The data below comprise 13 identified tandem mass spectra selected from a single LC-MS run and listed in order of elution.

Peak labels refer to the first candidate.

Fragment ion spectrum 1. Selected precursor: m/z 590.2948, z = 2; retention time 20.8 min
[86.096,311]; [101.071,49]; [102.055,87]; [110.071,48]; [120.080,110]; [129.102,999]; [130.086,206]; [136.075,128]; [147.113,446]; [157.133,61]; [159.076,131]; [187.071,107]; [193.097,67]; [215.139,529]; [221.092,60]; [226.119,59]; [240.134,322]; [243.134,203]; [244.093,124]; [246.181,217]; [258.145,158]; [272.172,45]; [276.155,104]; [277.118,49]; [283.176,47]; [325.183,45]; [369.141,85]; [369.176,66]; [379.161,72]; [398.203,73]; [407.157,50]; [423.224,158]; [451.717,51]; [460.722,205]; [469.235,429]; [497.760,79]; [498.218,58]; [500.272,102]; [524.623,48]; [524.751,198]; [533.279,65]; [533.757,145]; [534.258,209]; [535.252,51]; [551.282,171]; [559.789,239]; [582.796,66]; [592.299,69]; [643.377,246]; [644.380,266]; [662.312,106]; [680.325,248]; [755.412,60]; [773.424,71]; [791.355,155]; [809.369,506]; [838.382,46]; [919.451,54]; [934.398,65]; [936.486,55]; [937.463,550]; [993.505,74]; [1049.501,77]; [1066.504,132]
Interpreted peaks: 147.11 (y1); 276.16 (y2); 423.22 (y3); 551.28 (y4); 680.33 (y5); 809.37 (y6); 937.46 (y7); 469.24 (y7²⁺); 1066.50 (y8); 533.76 (y8²⁺); 243.13 (b2); 500.27 (b4); 129.10 (y1-H2O); 130.09 (y1-NH3); 258.15 (y2-H2O); 534.26 (y4-NH3); 662.31 (y5-H2O); 791.36 (y6-H2O); 919.45 (y7-H2O); 460.72 (y7-NH3²⁺); 524.75 (y8-H2O²⁺); 215.14 (a2); 277.12 (int(FE)); 86.10 (imm L/I); 101.07 (imm Q); 102.06 (imm E); 120.08 (imm F)
Possible sequences:
* LEKEEQFEK (0.90)
Formula: C52H82N12O19; Share of listed intensity explained: 65%; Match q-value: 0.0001

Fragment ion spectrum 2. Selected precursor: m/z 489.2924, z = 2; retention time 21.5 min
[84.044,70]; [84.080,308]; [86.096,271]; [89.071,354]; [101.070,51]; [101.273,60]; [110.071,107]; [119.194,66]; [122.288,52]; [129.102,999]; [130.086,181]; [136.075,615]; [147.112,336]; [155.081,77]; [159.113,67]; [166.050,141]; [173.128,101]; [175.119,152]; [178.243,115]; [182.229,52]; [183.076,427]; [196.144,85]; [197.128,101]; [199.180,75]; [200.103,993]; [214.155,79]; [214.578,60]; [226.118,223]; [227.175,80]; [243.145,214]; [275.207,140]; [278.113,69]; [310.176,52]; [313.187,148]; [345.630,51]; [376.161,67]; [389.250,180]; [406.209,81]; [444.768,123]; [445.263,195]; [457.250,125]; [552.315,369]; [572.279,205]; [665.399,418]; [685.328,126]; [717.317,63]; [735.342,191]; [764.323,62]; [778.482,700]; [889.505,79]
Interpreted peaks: 147.11 (y1); 275.21 (y2); 389.25 (y3); 552.32 (y4); 665.40 (y5); 778.48 (y6); 200.10 (b2); 313.19 (b3); 129.10 (y1-H2O); 130.09 (y1-NH3); 889.51 (y7-NH3); 445.26 (y7-NH3²⁺); 183.08 (b2-NH3); 199.18 (int(LL-CO)); 227.18 (int(LL)); 243.15 (int(NK)); 278.11 (int(YN)); 406.21 (int(YNK)); 84.04 (imm Q-NH3); 84.08 (imm K-NH3); 86.10 (imm L/I); 101.07 (imm Q); 136.08 (imm Y)
Possible sequences:
* AQLLYNKK (0.99)
Formula: C45H76N12O12; Share of listed intensity explained: 70%; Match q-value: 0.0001

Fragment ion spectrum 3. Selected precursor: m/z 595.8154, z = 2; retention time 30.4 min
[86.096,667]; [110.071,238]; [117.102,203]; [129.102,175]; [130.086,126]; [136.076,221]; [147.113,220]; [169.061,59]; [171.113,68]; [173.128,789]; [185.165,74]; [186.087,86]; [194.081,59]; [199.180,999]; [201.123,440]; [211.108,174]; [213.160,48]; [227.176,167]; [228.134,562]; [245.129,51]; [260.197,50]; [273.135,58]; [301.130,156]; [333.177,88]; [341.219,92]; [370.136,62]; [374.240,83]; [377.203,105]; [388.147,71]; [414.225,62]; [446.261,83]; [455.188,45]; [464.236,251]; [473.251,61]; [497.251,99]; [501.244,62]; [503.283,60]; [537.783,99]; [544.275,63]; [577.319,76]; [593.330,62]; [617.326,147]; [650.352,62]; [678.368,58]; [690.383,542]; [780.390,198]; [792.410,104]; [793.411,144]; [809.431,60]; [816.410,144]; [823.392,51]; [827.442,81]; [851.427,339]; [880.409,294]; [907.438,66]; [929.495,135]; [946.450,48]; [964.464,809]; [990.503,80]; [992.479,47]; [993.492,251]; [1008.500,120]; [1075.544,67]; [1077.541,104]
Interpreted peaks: 147.11 (y1); 333.18 (y3); 446.26 (y4); 593.33 (y5); 690.38 (y6); 827.44 (y7); 414.23 (y7²⁺); 990.50 (y8); 201.12 (b2); 501.24 (b4); 129.10 (y1-H2O); 130.09 (y1-NH3); 809.43 (y7-H2O); 173.13 (a2); 473.25 (a4); 544.28 (int(PFLGE)); 86.10 (imm L/I); 110.07 (imm H); 136.08 (imm Y)
Possible sequences:
* SIYHPFLGEK (0.99)
Formula: C57H83N13O15; Share of listed intensity explained: 37%; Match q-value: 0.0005
Likely co-fragmented peptide: VQLAYNENLK [z=2] - 228.13 (b2); 260.20 (y2); 341.22 (b3); 374.24 (y3); 503.28 (y4); 617.33 (y5); 780.39 (y6); 851.43 (y7)

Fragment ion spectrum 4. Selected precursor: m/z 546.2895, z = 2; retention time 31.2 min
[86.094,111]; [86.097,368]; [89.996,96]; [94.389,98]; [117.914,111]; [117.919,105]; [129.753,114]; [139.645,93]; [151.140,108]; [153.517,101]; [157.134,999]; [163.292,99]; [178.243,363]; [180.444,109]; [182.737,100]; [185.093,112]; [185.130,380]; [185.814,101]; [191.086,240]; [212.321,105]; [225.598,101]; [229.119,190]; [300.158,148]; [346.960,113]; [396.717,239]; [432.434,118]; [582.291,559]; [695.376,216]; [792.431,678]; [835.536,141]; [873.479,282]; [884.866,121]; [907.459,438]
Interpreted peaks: 582.29 (y5); 695.38 (y6); 792.43 (y7); 396.72 (y7²⁺); 907.46 (y8); 185.13 (b2); 300.16 (b3); 157.13 (a2); 229.12 (int(ID)); 86.10 (imm L/I)
Possible sequences:
* AIDPLGSQYK (0.90)
Formula: C49H78N12O16; Share of listed intensity explained: 58%; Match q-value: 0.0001

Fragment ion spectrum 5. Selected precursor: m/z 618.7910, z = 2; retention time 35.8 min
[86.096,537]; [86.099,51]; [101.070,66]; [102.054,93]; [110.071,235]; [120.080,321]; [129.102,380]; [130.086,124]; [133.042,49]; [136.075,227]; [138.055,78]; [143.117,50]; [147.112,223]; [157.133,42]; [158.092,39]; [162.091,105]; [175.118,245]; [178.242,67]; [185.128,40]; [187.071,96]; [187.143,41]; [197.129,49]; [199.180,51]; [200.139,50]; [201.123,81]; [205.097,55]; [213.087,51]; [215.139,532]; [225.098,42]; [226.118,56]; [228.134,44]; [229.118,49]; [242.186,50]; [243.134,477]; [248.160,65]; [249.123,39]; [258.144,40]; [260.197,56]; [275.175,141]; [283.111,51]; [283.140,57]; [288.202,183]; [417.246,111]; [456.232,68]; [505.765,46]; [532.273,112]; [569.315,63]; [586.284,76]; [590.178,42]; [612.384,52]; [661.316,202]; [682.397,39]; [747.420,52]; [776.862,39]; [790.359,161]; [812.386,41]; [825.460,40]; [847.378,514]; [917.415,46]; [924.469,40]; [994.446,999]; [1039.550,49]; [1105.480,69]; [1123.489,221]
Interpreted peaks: 175.12 (y1); 288.20 (y2); 417.25 (y3); 532.27 (y4); 661.32 (y5); 790.36 (y6); 847.38 (y7); 994.45 (y8); 1123.49 (y9); 243.13 (b2); 158.09 (y1-NH3); 1105.48 (y9-H2O); 215.14 (a2); 187.07 (int(GE)); 205.10 (int(FG)); 86.10 (imm L/I); 102.05 (imm E); 120.08 (imm F)
Possible sequences:
* IEFGEEDELR (0.99)
Formula: C53H81N13O21; Share of listed intensity explained: 59%; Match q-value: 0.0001

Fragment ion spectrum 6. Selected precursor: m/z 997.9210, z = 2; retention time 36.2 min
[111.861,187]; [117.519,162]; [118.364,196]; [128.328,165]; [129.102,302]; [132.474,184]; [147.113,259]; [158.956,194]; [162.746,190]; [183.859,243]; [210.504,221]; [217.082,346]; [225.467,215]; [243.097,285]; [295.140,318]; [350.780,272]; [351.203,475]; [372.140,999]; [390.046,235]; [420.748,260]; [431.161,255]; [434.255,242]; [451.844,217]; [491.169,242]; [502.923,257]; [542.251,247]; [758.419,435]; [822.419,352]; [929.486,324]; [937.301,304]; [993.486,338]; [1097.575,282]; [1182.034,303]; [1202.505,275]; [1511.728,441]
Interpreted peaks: 147.11 (y1); 351.20 (y3); 822.42 (y7); 993.49 (y9); 217.08 (b2); 129.10 (y1-H2O); 758.42 (y7-CH4SO); 929.49 (y9-CH4SO); 431.16 (b4-H2O)
Possible sequences:
* ESMTC(cam)TYEGNPM(ox)NIGFK (0.90)
Formula: C83H127N21O30S3; Share of listed intensity explained: 30%; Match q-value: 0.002

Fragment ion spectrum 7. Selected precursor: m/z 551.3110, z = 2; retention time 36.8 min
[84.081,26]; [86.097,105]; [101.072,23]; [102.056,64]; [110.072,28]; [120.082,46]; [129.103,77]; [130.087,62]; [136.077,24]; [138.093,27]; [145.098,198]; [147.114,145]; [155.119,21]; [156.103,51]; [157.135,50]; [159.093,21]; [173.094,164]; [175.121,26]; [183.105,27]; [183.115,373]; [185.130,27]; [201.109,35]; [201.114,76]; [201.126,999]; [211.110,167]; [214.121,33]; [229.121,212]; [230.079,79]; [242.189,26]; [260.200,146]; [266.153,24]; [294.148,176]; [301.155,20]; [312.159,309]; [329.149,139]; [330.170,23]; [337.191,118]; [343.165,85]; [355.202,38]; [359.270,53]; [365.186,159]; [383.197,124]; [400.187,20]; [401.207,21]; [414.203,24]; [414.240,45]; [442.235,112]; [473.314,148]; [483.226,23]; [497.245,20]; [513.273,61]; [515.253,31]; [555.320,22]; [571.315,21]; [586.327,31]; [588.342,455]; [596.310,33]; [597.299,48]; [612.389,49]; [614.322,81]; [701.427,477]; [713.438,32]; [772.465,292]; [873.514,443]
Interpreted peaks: 147.11 (y1); 260.20 (y2); 359.27 (y3); 473.31 (y4); 588.34 (y5); 701.43 (y6); 772.47 (y7); 873.51 (y8); 229.12 (b2); 330.17 (b3); 401.21 (b4); 129.10 (y1-H2O); 130.09 (y1-NH3); 242.19 (y2-H2O); 571.32 (y5-NH3); 211.11 (b2-H2O); 312.16 (b3-H2O); 383.20 (b4-H2O); 102.06 (a1); 201.13 (a2); 145.10 (int(TA-CO)); 157.14 (int(AI-CO)); 173.09 (int(TA)); 185.13 (int(AI)); 214.12 (int(NV)); 230.08 (int(DN)); 329.15 (int(DNV)); 343.17 (int(IDN)); 414.20 (int(AIDN)); 442.24 (int(IDNV)); 84.08 (imm K-NH3); 86.10 (imm L/I)
Possible sequences:
* EVTAIDNVLK (0.99)
Formula: C48H84N12O17; Share of listed intensity explained: 75%; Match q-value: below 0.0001

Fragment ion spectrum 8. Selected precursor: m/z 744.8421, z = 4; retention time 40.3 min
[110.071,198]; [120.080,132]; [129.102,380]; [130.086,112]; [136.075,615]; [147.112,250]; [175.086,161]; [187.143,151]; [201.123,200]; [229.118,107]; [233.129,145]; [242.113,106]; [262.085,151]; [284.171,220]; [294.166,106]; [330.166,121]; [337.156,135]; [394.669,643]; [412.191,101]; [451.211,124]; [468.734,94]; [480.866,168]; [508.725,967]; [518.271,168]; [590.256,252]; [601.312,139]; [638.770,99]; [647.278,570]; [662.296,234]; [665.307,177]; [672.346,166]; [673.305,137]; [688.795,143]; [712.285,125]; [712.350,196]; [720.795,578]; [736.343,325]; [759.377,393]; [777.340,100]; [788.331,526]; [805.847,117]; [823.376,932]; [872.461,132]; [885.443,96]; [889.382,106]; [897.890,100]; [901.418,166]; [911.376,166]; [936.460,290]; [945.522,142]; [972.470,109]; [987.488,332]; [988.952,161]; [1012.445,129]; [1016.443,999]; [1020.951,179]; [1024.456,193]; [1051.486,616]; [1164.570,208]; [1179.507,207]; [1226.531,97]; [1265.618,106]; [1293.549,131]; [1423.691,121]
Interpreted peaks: 147.11 (y1); 284.17 (y2); 518.27 (y4); 665.31 (y5); 736.34 (y6); 823.38 (y7); 412.19 (y7²⁺); 936.46 (y8); 468.73 (y8²⁺); 1051.49 (y9); 1164.57 (y10); 1265.62 (y11); 1423.69 (y13); 712.35 (y13²⁺); 294.17 (b2); 673.31 (b5); 337.16 (b5²⁺); 788.33 (b6); 394.67 (b6²⁺); 901.42 (b7); 451.21 (b7²⁺); 1016.44 (b8); 508.73 (b8²⁺); 1179.51 (b9); 590.26 (b9²⁺); 1293.55 (b10); 647.28 (b10²⁺); 720.80 (b11²⁺); 480.87 (b11³⁺); 777.34 (b12²⁺); 805.85 (b13²⁺); 1020.95 (b17²⁺); 129.10 (y1-H2O); 130.09 (y1-NH3); 601.31 (y5-CH4SO); 672.35 (y6-CH4SO); 759.38 (y7-CH4SO); 872.46 (y8-CH4SO); 987.49 (y9-CH4SO); 638.77 (b10-NH3²⁺); 712.29 (b11-NH3²⁺); 897.89 (b15-H2O²⁺); 1012.45 (b17-NH3²⁺); 201.12 (int(IS)); 229.12 (int(DL)); 262.09 (int(NM(ox))); 330.17 (int(TLD)); 110.07 (imm H); 120.08 (imm F); 136.08 (imm Y)
Possible sequences:
* HRTYDDLDYNM(ox)LGTTLDISAM(ox)SFHK (0.99)
Formula: C128H194N34O44S2; Share of listed intensity explained: 87%; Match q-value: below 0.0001

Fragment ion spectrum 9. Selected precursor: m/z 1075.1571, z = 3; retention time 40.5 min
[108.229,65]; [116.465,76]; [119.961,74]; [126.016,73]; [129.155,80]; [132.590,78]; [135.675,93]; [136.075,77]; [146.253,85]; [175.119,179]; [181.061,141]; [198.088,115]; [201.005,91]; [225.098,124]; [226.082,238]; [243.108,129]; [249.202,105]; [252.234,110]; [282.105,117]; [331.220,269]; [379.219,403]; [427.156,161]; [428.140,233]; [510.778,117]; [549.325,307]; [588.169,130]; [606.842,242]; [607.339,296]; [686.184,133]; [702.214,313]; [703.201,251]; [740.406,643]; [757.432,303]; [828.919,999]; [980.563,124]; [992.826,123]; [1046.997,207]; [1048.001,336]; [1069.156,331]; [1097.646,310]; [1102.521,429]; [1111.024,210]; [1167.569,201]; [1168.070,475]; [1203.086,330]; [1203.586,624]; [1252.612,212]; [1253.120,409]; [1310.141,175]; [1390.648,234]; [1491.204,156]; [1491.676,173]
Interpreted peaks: 175.12 (y1); 331.22 (y2); 757.43 (y6); 379.22 (y6²⁺); 1097.65 (y9); 549.33 (y9²⁺); 606.84 (y10²⁺); 828.92 (y15²⁺); 1047.00 (y19²⁺); 1111.02 (y20²⁺); 1167.57 (y21²⁺); 1203.09 (y22²⁺); 1252.61 (y23²⁺); 1310.14 (y24²⁺); 243.11 (b2); 740.41 (y6-NH3); 1102.52 (y20-NH3²⁺); 225.10 (b2-H2O); 226.08 (b2-NH3); 427.16 (b4-H2O); 428.14 (b4-NH3); 588.17 (b5-NH3); 702.21 (b6-H2O); 703.20 (b6-NH3); 1069.16 (prec-H2O³⁺); 136.08 (imm Y); 607.34 (y10²⁺ isotope); 1168.07 (y21²⁺ isotope); 1203.59 (y22²⁺ isotope); 1253.12 (y23²⁺ isotope)
Possible sequences:
* QNSDC(cam)DVAIQGYTDASGNDDINIPLSERR (0.90)
Formula: C130H207N41O53S; Share of listed intensity explained: 77%; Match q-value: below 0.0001

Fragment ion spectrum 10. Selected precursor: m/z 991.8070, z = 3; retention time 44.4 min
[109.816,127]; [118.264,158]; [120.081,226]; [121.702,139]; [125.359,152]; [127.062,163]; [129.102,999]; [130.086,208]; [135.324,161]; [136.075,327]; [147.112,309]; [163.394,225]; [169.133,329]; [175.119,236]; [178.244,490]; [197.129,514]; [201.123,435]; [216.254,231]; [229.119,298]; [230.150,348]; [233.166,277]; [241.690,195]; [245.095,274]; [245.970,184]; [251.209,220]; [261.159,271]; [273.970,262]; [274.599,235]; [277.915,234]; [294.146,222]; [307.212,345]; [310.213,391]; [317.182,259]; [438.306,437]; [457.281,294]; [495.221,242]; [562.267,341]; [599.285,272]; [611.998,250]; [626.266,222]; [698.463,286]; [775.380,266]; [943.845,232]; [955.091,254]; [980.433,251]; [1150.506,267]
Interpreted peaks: 147.11 (y1); 294.15 (y2); 495.22 (y4); 626.27 (y5); 438.31 (b4); 698.46 (b6); 129.10 (y1-H2O); 130.09 (y1-NH3); 230.15 (y2-CH4SO); 317.18 (y3-CH4SO); 562.27 (y5-CH4SO); 307.21 (b3-H2O); 120.08 (imm F)
Possible sequences:
* KPVIFLVNQLDSDKC(cam)DFDNVMNSM(ox)K (0.85)
Formula: C128H205N33O42S3; Share of listed intensity explained: 34%; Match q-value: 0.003

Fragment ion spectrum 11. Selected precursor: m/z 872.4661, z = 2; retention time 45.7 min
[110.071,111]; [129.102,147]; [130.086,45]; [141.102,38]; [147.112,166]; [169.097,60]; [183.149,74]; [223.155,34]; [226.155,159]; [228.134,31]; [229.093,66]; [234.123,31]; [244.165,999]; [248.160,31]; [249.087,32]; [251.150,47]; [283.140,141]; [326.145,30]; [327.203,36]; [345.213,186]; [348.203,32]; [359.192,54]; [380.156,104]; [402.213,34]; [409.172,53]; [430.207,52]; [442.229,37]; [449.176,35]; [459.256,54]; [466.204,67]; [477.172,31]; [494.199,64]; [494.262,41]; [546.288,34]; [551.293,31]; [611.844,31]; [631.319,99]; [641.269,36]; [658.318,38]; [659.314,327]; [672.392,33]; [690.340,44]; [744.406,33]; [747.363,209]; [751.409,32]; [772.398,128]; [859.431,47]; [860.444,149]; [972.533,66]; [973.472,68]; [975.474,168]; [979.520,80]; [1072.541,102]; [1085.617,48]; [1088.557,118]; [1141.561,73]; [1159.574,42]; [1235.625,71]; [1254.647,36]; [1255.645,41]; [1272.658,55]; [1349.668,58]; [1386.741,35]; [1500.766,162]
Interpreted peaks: 147.11 (y1); 244.17 (y2); 359.19 (y3); 672.39 (y6); 972.53 (y9); 1085.62 (y10); 611.84 (y11²⁺); 409.17 (b4); 659.31 (b6); 772.40 (b7); 859.43 (b8); 973.47 (b9); 1072.54 (b10); 1159.57 (b11); 1272.66 (b12); 1500.77 (b14); 129.10 (y1-H2O); 130.09 (y1-NH3); 226.16 (y2-H2O); 1141.56 (b11-H2O); 1254.65 (b12-H2O); 631.32 (a6); 744.41 (a7); 141.10 (int(AP-CO)); 169.10 (int(AP)); 223.16 (int(IH-CO)); 251.15 (int(IH)); 348.20 (int(PIH)); 110.07 (imm H); 1255.65 (b12-H2O isotope)
Possible sequences:
* (pyro)-QEAPIHISNVSLIDPK (0.99)
Formula: C78H126N20O25; Share of listed intensity explained: 59%; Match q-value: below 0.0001

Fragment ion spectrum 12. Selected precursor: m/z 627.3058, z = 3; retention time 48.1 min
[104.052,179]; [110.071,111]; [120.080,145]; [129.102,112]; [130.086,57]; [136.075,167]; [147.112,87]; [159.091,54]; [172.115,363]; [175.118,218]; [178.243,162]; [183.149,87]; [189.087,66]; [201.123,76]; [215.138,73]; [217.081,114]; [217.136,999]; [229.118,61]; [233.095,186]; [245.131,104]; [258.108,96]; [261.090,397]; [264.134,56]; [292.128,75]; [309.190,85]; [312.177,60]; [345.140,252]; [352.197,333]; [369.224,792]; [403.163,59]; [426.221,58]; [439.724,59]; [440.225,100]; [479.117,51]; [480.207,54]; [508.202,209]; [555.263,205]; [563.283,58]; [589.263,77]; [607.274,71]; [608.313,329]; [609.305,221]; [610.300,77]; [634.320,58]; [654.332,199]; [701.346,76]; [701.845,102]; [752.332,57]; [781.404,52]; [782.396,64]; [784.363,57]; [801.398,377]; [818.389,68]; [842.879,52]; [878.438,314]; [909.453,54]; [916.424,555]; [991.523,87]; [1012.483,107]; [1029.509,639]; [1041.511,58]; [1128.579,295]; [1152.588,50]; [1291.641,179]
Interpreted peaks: 175.12 (y1); 312.18 (y2); 426.22 (y3); 555.26 (y4); 654.33 (y5); 801.40 (y6); 916.42 (y7); 1029.51 (y8); 1128.58 (y9); 1291.64 (y10); 818.39 (y13²⁺); 245.13 (b2); 589.26 (b5); 752.33 (b6); 1012.48 (y8-NH3); 701.35 (y11-H2O²⁺); 701.85 (y11-NH3²⁺); 217.14 (a2); 189.09 (int(SE-CO)); 201.12 (int(IS)); 217.08 (int(SE)); 229.12 (int(ID)); 258.11 (int(EQ)); 264.13 (int(QY-CO)); 292.13 (int(QY)); 345.14 (int(SEQ)); 508.20 (int(SEQY)); 104.05 (imm M); 110.07 (imm H); 120.08 (imm F); 136.08 (imm Y)
Possible sequences:
* MISEQYVIDFVENHR (0.99)
Formula: C83H126N22O26S; Share of listed intensity explained: 56%; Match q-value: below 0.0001

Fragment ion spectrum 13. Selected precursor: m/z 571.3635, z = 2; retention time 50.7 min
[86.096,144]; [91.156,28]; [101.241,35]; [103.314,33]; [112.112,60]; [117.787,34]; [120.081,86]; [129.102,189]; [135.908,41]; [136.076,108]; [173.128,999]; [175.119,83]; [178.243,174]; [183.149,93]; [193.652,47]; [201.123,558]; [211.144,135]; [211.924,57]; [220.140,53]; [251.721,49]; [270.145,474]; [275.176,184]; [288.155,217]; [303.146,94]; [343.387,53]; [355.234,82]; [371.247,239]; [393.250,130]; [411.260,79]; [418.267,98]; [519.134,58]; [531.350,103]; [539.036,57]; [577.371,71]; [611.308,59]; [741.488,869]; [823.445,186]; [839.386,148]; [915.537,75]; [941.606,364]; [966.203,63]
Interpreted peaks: 418.27 (y4); 531.35 (y5); 741.49 (y7); 371.25 (y7²⁺); 941.61 (y9); 201.12 (b2); 288.16 (b3); 129.10 (y1-H2O); 270.15 (b3-H2O); 173.13 (a2); 183.15 (int(LP-CO)); 211.14 (int(LP)); 411.26 (int(LSLP)); 86.10 (imm L/I)
Possible sequences:
* SLSLPLLSLAK (0.99)
Formula: C53H96N12O15; Share of listed intensity explained: 68%; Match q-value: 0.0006

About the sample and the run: In terms of species, the sample is from Prevotella intermedia ATCC 25611 = DSM 20706. Proteolytic enzyme: trypsin. Tandem mass spectra were obtained on Orbitrap Fusion Lumos.